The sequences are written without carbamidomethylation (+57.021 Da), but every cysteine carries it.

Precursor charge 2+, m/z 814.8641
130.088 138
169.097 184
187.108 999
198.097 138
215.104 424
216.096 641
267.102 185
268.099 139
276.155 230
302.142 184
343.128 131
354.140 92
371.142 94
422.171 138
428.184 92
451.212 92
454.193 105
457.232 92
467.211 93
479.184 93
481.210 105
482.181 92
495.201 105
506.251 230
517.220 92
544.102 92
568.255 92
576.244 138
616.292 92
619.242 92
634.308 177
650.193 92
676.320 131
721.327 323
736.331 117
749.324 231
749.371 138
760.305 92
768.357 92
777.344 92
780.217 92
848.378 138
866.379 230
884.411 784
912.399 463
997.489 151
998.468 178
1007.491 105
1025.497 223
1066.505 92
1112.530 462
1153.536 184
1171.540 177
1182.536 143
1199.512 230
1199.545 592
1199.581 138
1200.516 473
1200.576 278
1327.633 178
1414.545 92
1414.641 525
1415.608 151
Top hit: DVSQSS(fo)IYSQTEEK - tentative; DVSQSSIYS(fo)QTEEK - speculative
Same sequence; the site is what is uncertain.
Fragment matches, assuming the first: 130.09 -> y(1)-NH3, 187.11 -> a(2), 215.10 -> b(2), 276.16 -> y(2), 302.14 -> b(3), 506.25 -> y(4), 517.22 -> b(5), 616.29 -> y(5)-H2O, 634.31 -> y(5), 721.33 -> y(6), 866.38 -> y(7)-H2O, 884.41 -> y(7), 997.49 -> y(8), 1112.53 -> y(9), 1182.54 -> y(10)-NH3, 1199.55 -> y(10), 1327.63 -> y(11), 1414.64 -> y(12)

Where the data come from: The study's record names Pan troglodytes and Pongo pygmaeus. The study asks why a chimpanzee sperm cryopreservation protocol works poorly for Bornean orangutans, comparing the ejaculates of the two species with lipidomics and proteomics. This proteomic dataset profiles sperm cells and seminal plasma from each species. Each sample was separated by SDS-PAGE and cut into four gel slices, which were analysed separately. Sample details: material: seminal plasma. The enzyme used for digestion was trypsin. For these measurements the instrument was Orbitrap Fusion.